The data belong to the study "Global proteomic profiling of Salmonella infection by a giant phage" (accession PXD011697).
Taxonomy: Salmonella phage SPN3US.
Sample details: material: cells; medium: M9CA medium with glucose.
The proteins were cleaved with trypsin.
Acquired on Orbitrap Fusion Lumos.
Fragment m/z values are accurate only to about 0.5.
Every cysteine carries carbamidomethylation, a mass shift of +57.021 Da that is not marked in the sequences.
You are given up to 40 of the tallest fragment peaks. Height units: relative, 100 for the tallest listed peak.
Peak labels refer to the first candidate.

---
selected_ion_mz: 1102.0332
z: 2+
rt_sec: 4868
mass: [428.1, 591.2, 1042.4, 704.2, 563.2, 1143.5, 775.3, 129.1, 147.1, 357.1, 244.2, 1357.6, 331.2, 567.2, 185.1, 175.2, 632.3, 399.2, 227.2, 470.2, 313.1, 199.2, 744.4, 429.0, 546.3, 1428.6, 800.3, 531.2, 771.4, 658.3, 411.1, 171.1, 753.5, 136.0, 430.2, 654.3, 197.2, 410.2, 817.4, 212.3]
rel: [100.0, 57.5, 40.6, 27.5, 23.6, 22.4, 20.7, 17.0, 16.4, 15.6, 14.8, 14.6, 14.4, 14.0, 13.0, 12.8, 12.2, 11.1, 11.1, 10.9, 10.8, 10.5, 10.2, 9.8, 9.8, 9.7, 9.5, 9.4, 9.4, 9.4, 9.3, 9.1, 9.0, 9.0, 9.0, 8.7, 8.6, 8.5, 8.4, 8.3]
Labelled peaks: 175.2 is y1 +R, 567.2 is y4 +MFN, 817.4 is y6 +HL, 1042.4 is y8 +PQ, 1357.6 is y11 +TIT, 1428.6 is y12 +A, 313.1 is b3 +(+26)-DGN, 428.1 is b4 +D, 591.2 is b5 +Y, 704.2 is b6 +L, 775.3 is b7 +A, 800.3 is y6-NH3, 410.2 is b4-H2O, 411.1 is b4-NH3, 171.1 is a2, 563.2 is a5, 1143.5 is y9 or b11-H2O, 136.0 is Y immonium, 429.0 is b4 13C
Matches: {"(+26)-DGNDYLAATITPQHLMFNR": "90%"}
Calculated mass: 2202.0528 Da
Share of listed intensity explained: 64%
Cleavages seen: 10 of 18
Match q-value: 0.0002
Observed mass: 2202.052 Da
Residues the ladder does not order: D1-N3, T9-T11, P12-Q13, H14-L15, M16-N18